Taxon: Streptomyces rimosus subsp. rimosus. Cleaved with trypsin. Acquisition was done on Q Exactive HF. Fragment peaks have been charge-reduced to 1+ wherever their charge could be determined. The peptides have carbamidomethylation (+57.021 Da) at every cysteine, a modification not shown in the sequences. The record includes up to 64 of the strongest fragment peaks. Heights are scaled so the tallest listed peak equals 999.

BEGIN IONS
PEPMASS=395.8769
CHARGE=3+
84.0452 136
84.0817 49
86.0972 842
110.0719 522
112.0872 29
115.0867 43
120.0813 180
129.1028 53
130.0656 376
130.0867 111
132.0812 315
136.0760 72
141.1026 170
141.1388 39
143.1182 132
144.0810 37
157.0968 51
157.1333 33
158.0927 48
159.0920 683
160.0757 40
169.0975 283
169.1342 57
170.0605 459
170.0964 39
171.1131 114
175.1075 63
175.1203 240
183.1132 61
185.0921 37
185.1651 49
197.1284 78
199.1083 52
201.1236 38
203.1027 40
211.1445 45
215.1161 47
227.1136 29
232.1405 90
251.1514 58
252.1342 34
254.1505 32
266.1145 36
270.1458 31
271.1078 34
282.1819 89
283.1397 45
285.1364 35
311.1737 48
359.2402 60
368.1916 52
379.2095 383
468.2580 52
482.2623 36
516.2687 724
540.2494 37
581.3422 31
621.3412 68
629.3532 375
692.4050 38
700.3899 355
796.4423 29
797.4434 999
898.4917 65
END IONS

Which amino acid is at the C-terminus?
The residue is arginine (R).

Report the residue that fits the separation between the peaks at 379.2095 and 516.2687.
The distance between the peaks is 137.0592, which fits the residue mass of histidine (H), 137.0589.

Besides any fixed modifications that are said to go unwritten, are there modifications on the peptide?
No modification to report.

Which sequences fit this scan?
WTTPALHFGR - confident, 99%

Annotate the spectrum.
y1 175.1203; y2 232.1405; y3 379.2095; y4 516.2687; y5 629.3532; y6 700.3899; y7 797.4434; y8 898.4917; y1-NH3 158.0927; y2-NH3 215.1161; internal PA-CO 141.1026; internal PA 169.0975; internal TP-CO 171.1131; internal TT-CO 175.1075; internal TT-H2O 185.0921; internal TP 199.1083; internal TT 203.1027; internal LH 251.1514; internal TPA-H2O 252.1342; internal TPA 270.1458; internal PAL 282.1819; internal HF 285.1364; imm(L/I) 86.0972; imm(H) 110.0719; imm(R-NH3) 112.0872; imm(F) 120.0813; imm(W) 159.0920

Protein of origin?
Steroid C26-monooxygenase (SRIMR7_12760, A0ABY3YYF0), residues 290 to 299; number of other genes with the same peptide: 1.